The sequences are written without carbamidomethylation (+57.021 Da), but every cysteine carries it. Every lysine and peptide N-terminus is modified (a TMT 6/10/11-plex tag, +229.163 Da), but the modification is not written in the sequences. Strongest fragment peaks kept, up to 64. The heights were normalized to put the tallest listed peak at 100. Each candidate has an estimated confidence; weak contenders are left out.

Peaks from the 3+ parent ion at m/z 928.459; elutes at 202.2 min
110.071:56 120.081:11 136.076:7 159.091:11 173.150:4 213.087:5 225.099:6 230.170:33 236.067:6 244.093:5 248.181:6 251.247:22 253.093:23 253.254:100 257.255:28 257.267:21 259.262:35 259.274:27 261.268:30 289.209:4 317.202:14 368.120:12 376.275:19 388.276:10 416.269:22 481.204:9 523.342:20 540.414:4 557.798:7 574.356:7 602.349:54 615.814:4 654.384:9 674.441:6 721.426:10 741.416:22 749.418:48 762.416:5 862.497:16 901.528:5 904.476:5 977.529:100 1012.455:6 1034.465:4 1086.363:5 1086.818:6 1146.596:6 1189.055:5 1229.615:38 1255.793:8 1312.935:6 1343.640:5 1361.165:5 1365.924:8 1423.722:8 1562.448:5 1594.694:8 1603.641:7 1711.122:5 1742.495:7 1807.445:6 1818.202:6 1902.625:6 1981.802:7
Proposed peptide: SVWFLDHDYLENMYSMFK [very high]
Mods: only the fixed ones
Molecular formula: C125[13C]8H189N25[15N]2O34S2
Monoisotopic mass: 2782.3541 Da
Share of listed intensity explained: 57%
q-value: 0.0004
Organism: Mytilus galloprovincialis
Observed mass: 2782.355 Da
Stretches of unproven order: Y9-M13
Annotated peaks: y1 at 376.28; y2 at 523.34; y3 at 654.38; y4 at 741.42; y5 at 904.48; b1 at 317.20; b2 at 416.27; b3 at 602.35; b4 at 749.42; b5 at 862.50; b6 at 977.53; b7++ at 557.80; b8 at 1229.62; a1 at 289.21; a2 at 388.28; a3 at 574.36; a4 at 721.43; internal DH-CO at 225.10; internal EN at 244.09; internal DH at 253.09; internal DHD at 368.12; internal LDHD at 481.20; Imm-H at 110.07; Imm-F at 120.08; Imm-Y at 136.08; Imm-W at 159.09; tag ion at 230.17

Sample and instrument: The sample is from Mytilus galloprovincialis. Sample details: material: oocytes; multiplexed conditions: seawater control, DMSO 1.5 M, ethylene glycol 1.5 M, each cryoprotectant with flash freezing or monitored slow freezing; fraction: 8. The peptides result from digestion with trypsin. The instrument used was LTQ Orbitrap Elite.